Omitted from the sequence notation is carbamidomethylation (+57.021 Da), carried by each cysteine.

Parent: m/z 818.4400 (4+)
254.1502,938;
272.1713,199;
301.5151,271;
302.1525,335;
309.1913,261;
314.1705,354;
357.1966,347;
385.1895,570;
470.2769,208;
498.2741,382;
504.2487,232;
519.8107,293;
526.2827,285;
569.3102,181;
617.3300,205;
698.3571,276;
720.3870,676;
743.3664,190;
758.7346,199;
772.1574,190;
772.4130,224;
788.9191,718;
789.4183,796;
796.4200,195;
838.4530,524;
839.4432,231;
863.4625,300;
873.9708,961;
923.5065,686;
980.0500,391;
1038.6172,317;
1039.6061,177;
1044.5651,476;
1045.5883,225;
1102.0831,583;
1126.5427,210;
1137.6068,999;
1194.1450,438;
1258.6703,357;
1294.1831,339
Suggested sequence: SVPVGMLAELADELVAVHGQTDQQGLLRPAR
Match probability: 90%
Modifications: none
Molecular formula: C141H236N42O45S
Explained intensity: 76%
Bonds covered: 13 of 30
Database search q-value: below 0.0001
Precursor neutral mass: 3269.731 Da
Stretches of unproven order: S1-L7, G19-D22, Q23-R31
Fragment annotation: PVG internal = 254.1502, GML internal = 302.1525, LAE internal = 314.1705, PVGM internal = 385.1895, PVGML internal = 498.2741, y9++ = 519.8107, y14+++ = 526.2827, PVGMLA internal = 569.3102, y13++ = 720.3870, y21+++ = 758.7346, y14++ = 788.9191, y14++ M+1 = 789.4183, y15++ = 838.4530, y23+++ = 839.4432, y16++ = 873.9708, y17++ = 923.5065, y18++ = 980.0500, y9+ = 1038.6172, y19++ = 1044.5651, y20++ = 1102.0831, y21++ = 1137.6068, y22++ = 1194.1450, y23++ = 1258.6703, y24++ = 1294.1831

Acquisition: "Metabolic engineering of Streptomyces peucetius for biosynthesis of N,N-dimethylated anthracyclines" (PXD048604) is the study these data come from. Derived from Streptomyces peucetius subsp. caesius. The proteins underwent trypsin digestion. Mass spectrometer: Q Exactive HF. Fragmentation method: HCD.